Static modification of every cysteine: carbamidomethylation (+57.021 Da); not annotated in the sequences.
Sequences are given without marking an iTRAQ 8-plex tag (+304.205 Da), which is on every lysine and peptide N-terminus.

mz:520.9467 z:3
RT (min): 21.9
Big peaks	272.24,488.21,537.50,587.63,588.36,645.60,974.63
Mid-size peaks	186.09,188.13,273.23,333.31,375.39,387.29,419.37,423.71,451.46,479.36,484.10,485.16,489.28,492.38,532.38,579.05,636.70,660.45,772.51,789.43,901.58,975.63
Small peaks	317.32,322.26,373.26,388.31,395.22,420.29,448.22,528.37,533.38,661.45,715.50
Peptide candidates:
1. NLQEGQVTDPR [99%]
PTMs: only the fixed ones | Elemental formula: C58[13C]7H109N20[15N]O23 | Calculated mass: 1559.8210 Da | Error: -1.8 ppm | Share of listed intensity explained: 74% | Bond coverage: 9 of 10 | From protein: CCR4-NOT transcription complex subunit 9 (Cnot9, Q5PQL2) | Protein positions: 282-292
Fragment ions:
  272.24 y2
  387.29 y3
  715.50 y6
  901.58 y8
  451.46 y8^2+
  419.37 b1
  532.38 b2
  660.45 b3
  789.43 b4
  423.71 b5^2+
  974.63 b6
  537.50 b7^2+
  645.60 b9^2+
  528.37 b7-H2O^2+
  579.05 b8-H2O^2+
  488.21 y4 or b6^2+
  587.63 b8^2+ or y5
  388.31 y3 isotope
  420.29 b1 isotope
  533.38 b2 isotope
  661.45 b3 isotope
  975.63 b6 isotope

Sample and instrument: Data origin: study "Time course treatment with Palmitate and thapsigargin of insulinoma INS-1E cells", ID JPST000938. Biological source: Rattus rattus. Recorded for this sample: material: INS-1E insulinoma cells; strain: INS-1E. For digestion, trypsin was used. Fragmentation was carried out by CID, with LTQ Orbitrap Velos as the instrument. MS2 resolution: low (0.5 m/z tolerance).